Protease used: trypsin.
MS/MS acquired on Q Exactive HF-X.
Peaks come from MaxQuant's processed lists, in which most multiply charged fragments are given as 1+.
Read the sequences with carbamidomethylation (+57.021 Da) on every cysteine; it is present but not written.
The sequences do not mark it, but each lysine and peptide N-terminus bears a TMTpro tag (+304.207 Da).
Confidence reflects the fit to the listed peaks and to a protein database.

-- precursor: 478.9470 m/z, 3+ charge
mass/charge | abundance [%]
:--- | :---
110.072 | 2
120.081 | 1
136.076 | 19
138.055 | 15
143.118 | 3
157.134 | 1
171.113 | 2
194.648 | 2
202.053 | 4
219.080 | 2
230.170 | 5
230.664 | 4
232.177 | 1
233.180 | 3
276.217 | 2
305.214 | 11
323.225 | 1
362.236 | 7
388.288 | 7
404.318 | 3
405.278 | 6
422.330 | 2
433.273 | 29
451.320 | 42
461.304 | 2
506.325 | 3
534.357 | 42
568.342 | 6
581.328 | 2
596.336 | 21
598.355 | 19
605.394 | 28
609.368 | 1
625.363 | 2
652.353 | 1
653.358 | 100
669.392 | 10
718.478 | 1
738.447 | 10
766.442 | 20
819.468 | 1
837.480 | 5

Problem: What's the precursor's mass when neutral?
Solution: First m/z − 1.00728, then × 3: 1433.819 Da.

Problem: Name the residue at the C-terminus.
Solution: Lysine (K)

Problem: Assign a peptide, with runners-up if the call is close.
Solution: GAYGLAM(ox)K (99%)

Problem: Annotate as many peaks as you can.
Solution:
m/z 653.358: b4
m/z 451.320: y1
m/z 534.357: y2-CH4SO
m/z 433.273: b2
m/z 605.394: y3-CH4SO
m/z 596.336: b3
m/z 766.442: b5
m/z 136.076: immonium Y
m/z 598.355: y2
m/z 305.214: intact tag
m/z 669.392: y3
m/z 738.447: a5
m/z 362.236: b1
m/z 568.342: a3
m/z 405.278: a2
m/z 837.480: b6
m/z 143.118: int. GL-CO
m/z 625.363: a4
m/z 171.113: int. GL
m/z 219.080: int. AM(ox)
m/z 581.328: y2-NH3
m/z 819.468: b6-H2O
m/z 718.478: y4-CH4SO